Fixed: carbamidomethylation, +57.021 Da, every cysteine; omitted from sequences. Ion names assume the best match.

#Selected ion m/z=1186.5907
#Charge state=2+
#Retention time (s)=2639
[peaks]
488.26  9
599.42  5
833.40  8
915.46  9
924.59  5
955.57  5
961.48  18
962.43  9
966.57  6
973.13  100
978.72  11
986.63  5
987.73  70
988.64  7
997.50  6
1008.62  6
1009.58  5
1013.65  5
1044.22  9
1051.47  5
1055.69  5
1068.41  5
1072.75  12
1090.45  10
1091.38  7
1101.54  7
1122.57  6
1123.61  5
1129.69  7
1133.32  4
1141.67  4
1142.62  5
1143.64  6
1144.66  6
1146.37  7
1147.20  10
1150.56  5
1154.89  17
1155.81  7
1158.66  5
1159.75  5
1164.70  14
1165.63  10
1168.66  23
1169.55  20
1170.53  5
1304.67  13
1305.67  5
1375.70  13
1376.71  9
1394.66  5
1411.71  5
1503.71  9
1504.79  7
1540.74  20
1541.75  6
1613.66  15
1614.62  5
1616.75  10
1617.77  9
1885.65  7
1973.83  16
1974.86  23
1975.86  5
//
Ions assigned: 961.48 y8, 1090.45 y9 +E, 1304.67 y11 +LT, 1375.70 y12 +A, 1503.71 y13 +Q, 1616.75 y14 +I, 1973.83 y17 +PLM(+15.99), 987.73 y17++, 1044.22 y18++ +L, 1072.75 y19++ +G, 1129.69 y20++ +N, 997.50 b9, 1068.41 b10 +A, 1411.71 b13 +LTE, 978.72 y17-H2O++, 1051.47 b10-NH3, 1164.70 b11-NH3, 1394.66 b13-NH3, 962.43 y8 13C, 1091.38 y9 13C, 1165.63 b11-NH3 13C, 1305.67 y11 13C, 1376.71 y12 13C, 1504.79 y13 13C, 1617.77 y14 13C, 1974.86 y17 13C
Shortlist:
1) NNGLPLM(+15.99)IQALTESQNEELNK, 99%
Modifications: oxidation on M7 | Calculated mass: 2371.1689 Da | Precursor mass error: -0.9 ppm | Cleavages seen: 10 of 20 | Neutral mass: 2371.167 Da

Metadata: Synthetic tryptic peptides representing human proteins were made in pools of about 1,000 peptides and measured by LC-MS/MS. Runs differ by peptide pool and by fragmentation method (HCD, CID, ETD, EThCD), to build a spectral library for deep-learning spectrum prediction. Experimental condition: run type: standard; material: synthetic tryptic peptide pool. Mass spectrometer: Orbitrap Fusion ETD. Fragmentation method: CID. Fragments were measured at unit resolution, so match them within 0.5 m/z. These are synthetic peptides, not a digest.